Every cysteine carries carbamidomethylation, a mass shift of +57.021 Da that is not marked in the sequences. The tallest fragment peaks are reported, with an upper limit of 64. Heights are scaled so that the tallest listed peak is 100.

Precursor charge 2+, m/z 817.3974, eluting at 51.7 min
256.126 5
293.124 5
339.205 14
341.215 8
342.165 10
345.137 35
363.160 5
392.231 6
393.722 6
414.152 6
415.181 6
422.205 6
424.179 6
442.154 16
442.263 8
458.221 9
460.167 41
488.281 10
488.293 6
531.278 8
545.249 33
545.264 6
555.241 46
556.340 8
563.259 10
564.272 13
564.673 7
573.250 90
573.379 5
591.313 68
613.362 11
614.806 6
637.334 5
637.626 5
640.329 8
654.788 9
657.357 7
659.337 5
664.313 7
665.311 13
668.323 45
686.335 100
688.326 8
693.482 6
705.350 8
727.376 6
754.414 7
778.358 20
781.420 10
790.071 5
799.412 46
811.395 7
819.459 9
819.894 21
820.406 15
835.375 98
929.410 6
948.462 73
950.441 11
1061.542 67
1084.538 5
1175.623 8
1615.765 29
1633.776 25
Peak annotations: 563.26 is y4+, 664.31 is y5+ +T, 778.36 is y6+ +N, 835.38 is y7+ +G, 948.46 is y8+ +L, 1061.54 is y9+ +I, 531.28 is y9++, 345.14 is b4+, 460.17 is b5+ +D, 573.25 is b6+ +I, 686.34 is b7+ +I, 799.41 is b8+ +L, 442.15 is b5-H2O+, 555.24 is b6-H2O+, 668.32 is b7-H2O+, 781.42 is b8-H2O+, 1633.78 is p+
Top candidate: DTGADIILGNTYHLM
Match probability: 0.99
Calculated mass: 1632.7818 Da; Share of listed intensity explained: 61%; Cleavages seen: 8 of 14; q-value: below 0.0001; Termini: one end was not made by the enzyme; Residues whose order the peaks leave open: D1-A4, Y12-M15

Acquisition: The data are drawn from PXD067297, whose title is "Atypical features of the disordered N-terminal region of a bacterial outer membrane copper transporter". This one is from Caulobacter vibrioides NA1000. The proteins had been digested by trypsin. Run on timsTOF Pro.